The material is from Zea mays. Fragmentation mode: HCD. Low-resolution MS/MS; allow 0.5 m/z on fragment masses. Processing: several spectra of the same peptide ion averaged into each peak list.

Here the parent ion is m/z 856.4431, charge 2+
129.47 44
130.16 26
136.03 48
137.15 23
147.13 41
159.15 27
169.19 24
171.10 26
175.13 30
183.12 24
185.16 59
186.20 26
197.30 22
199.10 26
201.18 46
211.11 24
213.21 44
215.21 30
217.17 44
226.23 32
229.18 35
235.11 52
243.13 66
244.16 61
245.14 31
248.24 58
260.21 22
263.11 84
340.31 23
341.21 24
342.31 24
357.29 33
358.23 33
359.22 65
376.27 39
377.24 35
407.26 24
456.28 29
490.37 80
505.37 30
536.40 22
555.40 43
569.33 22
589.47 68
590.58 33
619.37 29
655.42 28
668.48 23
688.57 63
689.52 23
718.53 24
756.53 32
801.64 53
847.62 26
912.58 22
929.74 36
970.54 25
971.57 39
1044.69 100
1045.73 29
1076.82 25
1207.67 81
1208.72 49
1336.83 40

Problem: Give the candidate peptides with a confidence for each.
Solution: FDLEYDQIVVLETK, 0.99

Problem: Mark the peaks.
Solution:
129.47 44 ?
130.16 26 y1-NH3
136.03 48 imm. Y
137.15 23 ?
147.13 41 y1
159.15 27 ?
169.19 24 ?
171.10 26 ?
175.13 30 ?
183.12 24 ?
185.16 59 ?
186.20 26 ?
197.30 22 ?
199.10 26 ?
201.18 46 ?
211.11 24 ?
213.21 44 ?
215.21 30 ?
217.17 44 ?
226.23 32 ?
229.18 35 ?
235.11 52 a2
243.13 66 ?
244.16 61 ?
245.14 31 ?
248.24 58 y2
260.21 22 ?
263.11 84 b2
340.31 23 ?
341.21 24 ?
342.31 24 ?
357.29 33 ?
358.23 33 b3-H2O
359.22 65 ?
376.27 39 b3
377.24 35 ?
407.26 24 ?
456.28 29 ?
490.37 80 y4
505.37 30 b4
536.40 22 ?
555.40 43 ?
569.33 22 ?
589.47 68 y5
590.58 33 y5 iso1
619.37 29 ?
655.42 28 ?
668.48 23 b5
688.57 63 y6
689.52 23 y6 iso1
718.53 24 ?
756.53 32 ?
801.64 53 y7
847.62 26 p-H2O²⁺
912.58 22 y8-NH3
929.74 36 y8
970.54 25 ?
971.57 39 ?
1044.69 100 y9
1045.73 29 y9 iso1
1076.82 25 ?
1207.67 81 y10
1208.72 49 y10 iso1
1336.83 40 y11

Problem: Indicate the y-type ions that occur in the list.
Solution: y1, y2, y4, y5, y6, y7, y8, y9, y10 and y11.